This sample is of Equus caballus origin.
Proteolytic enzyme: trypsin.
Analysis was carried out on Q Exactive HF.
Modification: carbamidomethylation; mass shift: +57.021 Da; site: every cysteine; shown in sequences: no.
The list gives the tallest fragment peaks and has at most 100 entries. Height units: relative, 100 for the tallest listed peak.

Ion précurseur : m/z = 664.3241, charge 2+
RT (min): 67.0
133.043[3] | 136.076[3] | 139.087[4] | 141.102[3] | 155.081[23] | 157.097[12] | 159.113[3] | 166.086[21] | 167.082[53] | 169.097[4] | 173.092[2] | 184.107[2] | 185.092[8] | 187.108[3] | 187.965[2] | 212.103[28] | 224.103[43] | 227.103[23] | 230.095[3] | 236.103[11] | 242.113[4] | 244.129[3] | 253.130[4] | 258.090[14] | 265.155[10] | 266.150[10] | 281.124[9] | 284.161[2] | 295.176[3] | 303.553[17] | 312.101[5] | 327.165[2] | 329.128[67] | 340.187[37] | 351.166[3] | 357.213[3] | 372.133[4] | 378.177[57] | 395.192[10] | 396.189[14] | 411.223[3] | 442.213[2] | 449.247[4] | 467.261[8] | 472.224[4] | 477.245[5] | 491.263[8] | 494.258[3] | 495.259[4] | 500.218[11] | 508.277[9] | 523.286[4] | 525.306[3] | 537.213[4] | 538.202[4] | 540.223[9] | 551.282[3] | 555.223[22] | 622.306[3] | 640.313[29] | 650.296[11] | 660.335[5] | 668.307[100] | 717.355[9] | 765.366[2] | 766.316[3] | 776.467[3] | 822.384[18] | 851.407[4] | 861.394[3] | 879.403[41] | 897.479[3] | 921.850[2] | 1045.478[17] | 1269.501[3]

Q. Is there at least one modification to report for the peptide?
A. Modifications to report: none.

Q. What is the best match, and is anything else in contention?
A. CPAPELPGGPSVF (firm)

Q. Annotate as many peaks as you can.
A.
- 668.307: b6
- 329.128: b3
- 224.103: int. GPS-H2O
- 879.403: b9
- 340.187: int. PEL
- 640.313: a6
- 212.103: int. PGG
- 555.223: b5
- 166.086: y1
- 822.384: b8
- 1045.478: b11-H2O
- 258.090: b2
- 396.189: int. PGGPS
- 650.296: b6-H2O
- 395.192: int. PAPE
- 265.155: y2
- 266.150: int. PAP
- 508.277: int. PAPEL
- 660.335: y7
- 537.213: b5-H2O
- 242.113: int. GPS
- 851.407: a9
- 495.259: int. PGGPSV
- 861.394: b9-H2O
- 411.223: int. APEL
- 494.258: int. PELPG
- 230.095: a2
- 551.282: int. PELPGG
- 133.043: a1
- 765.366: b7
- 284.161: int. PSV